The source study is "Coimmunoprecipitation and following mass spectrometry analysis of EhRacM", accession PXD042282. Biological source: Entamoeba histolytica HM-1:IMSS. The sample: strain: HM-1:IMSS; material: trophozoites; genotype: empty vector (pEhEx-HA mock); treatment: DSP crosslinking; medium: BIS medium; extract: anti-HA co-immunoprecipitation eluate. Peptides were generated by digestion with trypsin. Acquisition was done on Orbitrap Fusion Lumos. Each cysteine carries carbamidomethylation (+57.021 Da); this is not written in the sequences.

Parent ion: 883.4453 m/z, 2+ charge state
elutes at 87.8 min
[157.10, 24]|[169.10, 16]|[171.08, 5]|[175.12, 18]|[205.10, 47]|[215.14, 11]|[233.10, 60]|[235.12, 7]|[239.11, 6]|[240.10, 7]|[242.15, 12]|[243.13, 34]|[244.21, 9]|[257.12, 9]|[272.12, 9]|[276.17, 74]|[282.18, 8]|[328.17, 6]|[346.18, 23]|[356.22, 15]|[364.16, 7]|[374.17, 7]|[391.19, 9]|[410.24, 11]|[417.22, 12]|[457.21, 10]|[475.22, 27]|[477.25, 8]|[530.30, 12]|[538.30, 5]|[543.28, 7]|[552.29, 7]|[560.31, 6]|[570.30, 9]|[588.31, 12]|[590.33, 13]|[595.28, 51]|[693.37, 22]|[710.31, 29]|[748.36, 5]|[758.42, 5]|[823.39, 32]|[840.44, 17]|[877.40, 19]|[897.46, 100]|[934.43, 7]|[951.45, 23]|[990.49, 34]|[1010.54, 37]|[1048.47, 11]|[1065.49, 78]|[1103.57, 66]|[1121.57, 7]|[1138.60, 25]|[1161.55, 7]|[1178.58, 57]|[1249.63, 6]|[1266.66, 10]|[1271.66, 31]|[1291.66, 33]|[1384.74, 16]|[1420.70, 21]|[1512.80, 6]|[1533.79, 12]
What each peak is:
mz,ion
1065.49,y9
276.17,y2
233.10,b2
1178.58,y10
595.28,y5
205.10,a2
243.13,internal LE
1291.66,y11
823.39,y7
710.31,y6
475.22,b4
346.18,b3
951.45,y8
1420.70,y12
175.12,y1
356.22,internal LEL
1533.79,y13
588.31,b5
242.15,internal QL
1048.47,y9-NH3
215.14,internal LE-CO
457.21,b4-H2O
391.19,y3
570.30,b5-H2O
374.17,internal MLE
1161.55,y10-NH3
934.43,y8-NH3
328.17,b3-H2O
560.31,a5
Likeliest peptide: TMLELLNQLDGFDTR, probability 99%
Modifications: none | Formula: C76H124N20O26S | Precursor mass error: +2.5 ppm | Matched intensity: 56% | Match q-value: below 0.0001 | Source protein: 26S protease regulatory subunit, putative (EHI_180350, C4M285) | Residues: 278-292 | Species: Entamoeba histolytica